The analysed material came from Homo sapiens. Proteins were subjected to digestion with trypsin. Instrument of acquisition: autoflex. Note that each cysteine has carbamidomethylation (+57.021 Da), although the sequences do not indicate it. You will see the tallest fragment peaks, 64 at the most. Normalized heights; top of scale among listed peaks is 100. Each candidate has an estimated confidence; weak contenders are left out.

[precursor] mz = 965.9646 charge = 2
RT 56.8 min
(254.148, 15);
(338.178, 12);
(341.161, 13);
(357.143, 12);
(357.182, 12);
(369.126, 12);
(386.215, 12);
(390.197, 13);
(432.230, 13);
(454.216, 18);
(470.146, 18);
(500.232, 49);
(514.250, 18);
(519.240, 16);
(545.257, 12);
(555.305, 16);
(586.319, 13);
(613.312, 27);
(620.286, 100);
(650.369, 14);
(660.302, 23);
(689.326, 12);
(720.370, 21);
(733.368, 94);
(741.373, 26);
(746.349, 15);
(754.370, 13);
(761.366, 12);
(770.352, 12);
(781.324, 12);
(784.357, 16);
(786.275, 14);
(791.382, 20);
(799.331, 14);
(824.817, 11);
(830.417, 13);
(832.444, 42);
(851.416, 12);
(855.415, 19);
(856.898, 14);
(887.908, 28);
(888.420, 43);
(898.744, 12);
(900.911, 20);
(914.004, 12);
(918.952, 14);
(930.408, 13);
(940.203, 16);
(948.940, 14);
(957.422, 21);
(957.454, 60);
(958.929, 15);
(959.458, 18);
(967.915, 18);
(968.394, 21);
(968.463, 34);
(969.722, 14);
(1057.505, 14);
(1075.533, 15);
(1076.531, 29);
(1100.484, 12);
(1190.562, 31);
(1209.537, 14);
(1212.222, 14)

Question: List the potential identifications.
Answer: GVLDDLQDNEVLTENEK
Confidence in the match: 99%

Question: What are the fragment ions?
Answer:
y3: 390.197
y4: 519.240
y5: 620.286
y6: 733.368
y7: 832.444
y9: 1075.533
y10: 1190.562
y15^2: 887.908
b5: 500.232
b6: 613.312
b7: 741.373
y9-H2O: 1057.505
precursor-NH3^2: 957.454

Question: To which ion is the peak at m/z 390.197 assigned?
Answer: The ion observed at m/z 390.197 is y3. It represents the last 3 residues (NEK), charge 1+.

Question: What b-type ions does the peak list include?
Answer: b5, b6 and b7.

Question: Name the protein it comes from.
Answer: Caspase recruitment domain-containing protein 8 (CARD8, Q9Y2G2), residues 470 to 486.

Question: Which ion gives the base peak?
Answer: mz=620.286; ion=y5; description=the last 5 residues (TENEK), charge 1+